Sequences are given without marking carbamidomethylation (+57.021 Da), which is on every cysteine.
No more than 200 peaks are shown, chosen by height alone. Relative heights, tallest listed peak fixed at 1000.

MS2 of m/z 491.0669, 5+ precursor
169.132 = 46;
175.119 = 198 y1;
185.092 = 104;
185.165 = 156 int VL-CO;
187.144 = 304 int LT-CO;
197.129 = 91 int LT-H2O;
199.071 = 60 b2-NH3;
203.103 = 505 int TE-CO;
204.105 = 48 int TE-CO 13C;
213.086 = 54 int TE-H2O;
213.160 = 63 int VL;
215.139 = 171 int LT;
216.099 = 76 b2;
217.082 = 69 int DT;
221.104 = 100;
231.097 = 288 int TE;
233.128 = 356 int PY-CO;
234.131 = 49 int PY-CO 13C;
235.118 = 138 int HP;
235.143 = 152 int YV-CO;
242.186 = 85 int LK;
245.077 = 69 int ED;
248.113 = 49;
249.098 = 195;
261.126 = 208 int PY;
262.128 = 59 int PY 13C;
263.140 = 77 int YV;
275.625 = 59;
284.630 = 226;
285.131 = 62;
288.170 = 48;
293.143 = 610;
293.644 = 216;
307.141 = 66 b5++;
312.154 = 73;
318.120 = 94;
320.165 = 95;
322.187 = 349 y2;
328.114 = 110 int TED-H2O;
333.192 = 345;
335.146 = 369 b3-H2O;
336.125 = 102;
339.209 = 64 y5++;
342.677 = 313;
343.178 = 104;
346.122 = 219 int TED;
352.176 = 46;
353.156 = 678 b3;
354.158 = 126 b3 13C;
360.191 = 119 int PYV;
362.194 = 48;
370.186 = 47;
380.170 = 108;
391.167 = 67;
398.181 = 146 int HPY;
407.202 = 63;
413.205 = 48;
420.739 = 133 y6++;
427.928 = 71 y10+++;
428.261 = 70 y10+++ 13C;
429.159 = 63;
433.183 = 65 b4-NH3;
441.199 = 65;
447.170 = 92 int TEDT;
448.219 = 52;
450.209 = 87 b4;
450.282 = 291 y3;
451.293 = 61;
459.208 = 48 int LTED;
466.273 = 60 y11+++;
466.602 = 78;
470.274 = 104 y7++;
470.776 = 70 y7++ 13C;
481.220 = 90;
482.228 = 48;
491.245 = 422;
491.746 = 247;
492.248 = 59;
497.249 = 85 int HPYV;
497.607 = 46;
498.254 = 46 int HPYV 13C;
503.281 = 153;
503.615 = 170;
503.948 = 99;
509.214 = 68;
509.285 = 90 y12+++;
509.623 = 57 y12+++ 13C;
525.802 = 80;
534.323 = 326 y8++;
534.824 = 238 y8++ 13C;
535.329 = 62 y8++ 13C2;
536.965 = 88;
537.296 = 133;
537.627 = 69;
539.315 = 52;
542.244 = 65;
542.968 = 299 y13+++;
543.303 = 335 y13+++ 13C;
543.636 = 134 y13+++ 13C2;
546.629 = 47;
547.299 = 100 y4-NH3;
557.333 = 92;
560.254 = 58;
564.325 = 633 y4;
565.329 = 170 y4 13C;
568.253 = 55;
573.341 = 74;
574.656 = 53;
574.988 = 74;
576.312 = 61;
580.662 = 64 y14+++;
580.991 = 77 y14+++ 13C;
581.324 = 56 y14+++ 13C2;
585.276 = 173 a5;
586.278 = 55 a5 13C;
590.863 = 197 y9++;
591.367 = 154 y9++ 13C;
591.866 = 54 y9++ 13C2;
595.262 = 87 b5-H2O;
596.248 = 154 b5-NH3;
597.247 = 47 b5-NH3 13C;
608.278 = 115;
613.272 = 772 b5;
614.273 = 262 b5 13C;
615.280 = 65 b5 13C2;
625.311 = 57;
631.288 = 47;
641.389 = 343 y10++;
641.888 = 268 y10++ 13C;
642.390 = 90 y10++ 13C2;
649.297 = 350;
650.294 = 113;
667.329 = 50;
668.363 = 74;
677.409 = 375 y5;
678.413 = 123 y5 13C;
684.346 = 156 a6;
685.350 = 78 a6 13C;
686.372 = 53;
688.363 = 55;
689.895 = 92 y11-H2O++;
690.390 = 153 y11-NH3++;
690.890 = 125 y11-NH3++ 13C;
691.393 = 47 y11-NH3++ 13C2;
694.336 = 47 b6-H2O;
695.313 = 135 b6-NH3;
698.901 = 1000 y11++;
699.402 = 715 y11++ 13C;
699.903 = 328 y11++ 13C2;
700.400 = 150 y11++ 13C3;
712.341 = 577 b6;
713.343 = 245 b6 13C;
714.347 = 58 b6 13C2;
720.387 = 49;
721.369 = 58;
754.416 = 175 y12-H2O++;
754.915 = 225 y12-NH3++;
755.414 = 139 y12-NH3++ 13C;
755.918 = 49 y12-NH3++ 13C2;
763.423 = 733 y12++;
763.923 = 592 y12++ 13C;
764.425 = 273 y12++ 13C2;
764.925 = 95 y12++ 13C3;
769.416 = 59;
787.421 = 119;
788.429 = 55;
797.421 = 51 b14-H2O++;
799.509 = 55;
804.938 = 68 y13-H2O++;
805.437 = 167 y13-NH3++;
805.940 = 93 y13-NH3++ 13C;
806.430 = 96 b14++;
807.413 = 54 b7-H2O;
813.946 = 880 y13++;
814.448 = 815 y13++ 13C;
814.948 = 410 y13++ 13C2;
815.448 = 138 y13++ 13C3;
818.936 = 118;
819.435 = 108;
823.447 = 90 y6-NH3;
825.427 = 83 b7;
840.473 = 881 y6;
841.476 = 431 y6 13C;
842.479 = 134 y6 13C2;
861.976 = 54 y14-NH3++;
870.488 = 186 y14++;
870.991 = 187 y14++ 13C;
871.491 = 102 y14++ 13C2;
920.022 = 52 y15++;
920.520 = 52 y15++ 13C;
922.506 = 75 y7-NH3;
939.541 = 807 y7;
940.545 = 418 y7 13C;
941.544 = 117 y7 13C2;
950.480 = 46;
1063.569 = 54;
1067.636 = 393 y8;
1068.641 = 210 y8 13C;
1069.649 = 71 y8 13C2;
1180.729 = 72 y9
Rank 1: SQHPYVLTEDTLKVYLNKFR
Confidence in the match: confident, 99%
Competing matches: n/a
Mods: none
Chemical formula: C113H175N29O32
Calculated mass: 2450.2958 Da
Bond coverage: 18 of 19
Source protein: Collagen alpha-3(VI) chain (COL6A3, P12111)
Taxon: Homo sapiens

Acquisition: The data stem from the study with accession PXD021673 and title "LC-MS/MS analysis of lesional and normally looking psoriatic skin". Organism: Homo sapiens. Label-free proteomics of skin biopsies comparing lesional and normally looking (uninvolved) skin of plaque psoriasis patients with skin of healthy volunteers. Each patient gave a paired lesional and uninvolved biopsy; volunteers gave one biopsy each (5 per group). Differentially expressed proteins were examined for metabolic changes and estrogen-responsive proteins. Sample details: material: healthy skin; clinical group: healthy volunteer. enzyme=trypsin. The peptide ions were fragmented by HCD; the mass spectrometer was Q Exactive.